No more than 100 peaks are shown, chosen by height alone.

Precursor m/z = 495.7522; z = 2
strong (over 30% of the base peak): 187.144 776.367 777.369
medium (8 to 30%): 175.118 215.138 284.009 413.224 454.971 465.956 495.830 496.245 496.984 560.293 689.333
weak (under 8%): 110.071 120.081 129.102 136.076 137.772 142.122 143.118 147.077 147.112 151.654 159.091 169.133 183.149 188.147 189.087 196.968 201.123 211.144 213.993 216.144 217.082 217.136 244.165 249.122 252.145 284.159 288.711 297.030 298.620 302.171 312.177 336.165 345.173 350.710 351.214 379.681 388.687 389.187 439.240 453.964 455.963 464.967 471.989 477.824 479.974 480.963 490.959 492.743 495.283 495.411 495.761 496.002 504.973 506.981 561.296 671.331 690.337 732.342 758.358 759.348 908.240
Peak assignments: 175.118: y1 +R | 312.177: y2 +H | 413.224: y3 +T | 560.293: y4 +F | 689.333: y5 +E | 345.173: y5 2+ | 776.367: y6 +S | 388.687: y6 2+ | 215.138: b2 +TL | 302.171: b3 +S | 336.165: y5-H2O 2+ | 758.358: y6-H2O | 379.681: y6-H2O 2+ | 284.159: b3-H2O | 187.144: a2 | 189.087: internal SE-CO | 201.123: internal LS | 217.082: internal SE | 249.122: internal FT | 110.071: imm H | 120.081: imm F | 188.147: a2 isotope | 216.144: b2 isotope | 389.187: y6 2+ isotope | 561.296: y4 isotope | 690.337: y5 isotope | 777.369: y6 isotope
First choice: TLSEFTHR
Probability: 0.99
Modifications: none; Precursor mass error: -3.2 ppm; Intensity explained: 63%; Bond coverage: 6 of 7; Order not fixed by the main ion series: T1-L2

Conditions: The sample was taken from Homo sapiens. Fragment ions were generated by HCD.